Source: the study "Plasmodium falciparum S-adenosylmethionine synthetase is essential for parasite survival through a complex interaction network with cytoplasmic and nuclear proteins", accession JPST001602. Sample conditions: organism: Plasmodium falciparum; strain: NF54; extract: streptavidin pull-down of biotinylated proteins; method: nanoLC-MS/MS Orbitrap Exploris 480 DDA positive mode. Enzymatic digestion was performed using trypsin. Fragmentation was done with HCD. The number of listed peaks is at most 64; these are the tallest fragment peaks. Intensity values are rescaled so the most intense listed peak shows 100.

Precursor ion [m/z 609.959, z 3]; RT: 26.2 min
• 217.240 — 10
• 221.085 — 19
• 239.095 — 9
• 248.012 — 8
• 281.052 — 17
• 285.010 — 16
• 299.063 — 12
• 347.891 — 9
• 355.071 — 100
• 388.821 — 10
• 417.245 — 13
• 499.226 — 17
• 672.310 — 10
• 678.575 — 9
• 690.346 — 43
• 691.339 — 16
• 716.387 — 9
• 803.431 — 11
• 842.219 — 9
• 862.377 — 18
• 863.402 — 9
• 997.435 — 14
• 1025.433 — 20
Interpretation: VFDRDGDGYISADELR - 0.90
Modified residues: none; Formula: C78H118N22O29; Bonds covered: 4 of 15; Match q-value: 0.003; Stretches of unproven order: V1-G8, S11-D13, E14-R16
Interpreted peaks: y6 at 690.346, b9 at 1025.433, b8 at 862.377, y3 at 417.245, y7 at 803.431, b6-H2O at 672.310